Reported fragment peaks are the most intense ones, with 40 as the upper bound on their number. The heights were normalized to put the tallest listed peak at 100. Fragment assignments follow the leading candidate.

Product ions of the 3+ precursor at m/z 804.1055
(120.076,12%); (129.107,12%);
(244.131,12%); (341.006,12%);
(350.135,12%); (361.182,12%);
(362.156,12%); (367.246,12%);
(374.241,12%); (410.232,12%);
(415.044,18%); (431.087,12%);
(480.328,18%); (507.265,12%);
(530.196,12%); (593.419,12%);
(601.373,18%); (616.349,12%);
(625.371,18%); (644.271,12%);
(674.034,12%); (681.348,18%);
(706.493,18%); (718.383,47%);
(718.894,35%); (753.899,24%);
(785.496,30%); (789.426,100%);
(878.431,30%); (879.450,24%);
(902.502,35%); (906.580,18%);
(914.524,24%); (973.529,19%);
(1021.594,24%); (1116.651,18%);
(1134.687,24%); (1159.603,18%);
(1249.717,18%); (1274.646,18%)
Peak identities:
m/z 601.373: y6
m/z 785.496: y8 +AL
m/z 914.524: y9 +E
m/z 718.894: y13^2
Top candidate: TQFLKQDLPYYVEALGNVLAK [0.60]
Measured neutral mass: 2409.295 Da
Likely interfering peptide: RPLLILAEDIDGEALAAC(+57.02)ILNK, 3+, precursor 803.44. Ions: b3 367.246, y3 374.241, b4 480.328, b6 706.493, y7 789.426, b8 906.580, b10 1134.687, b11 1249.717, y12 1274.646

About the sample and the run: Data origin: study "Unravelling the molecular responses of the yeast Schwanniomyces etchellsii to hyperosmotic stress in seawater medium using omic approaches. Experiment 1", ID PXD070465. Conditions of this sample: organism: Schwanniomyces etchellsii; strain: CECT 11406; material: yeast cells. Digestion enzyme: trypsin. Instrument: TripleTOF 6600+.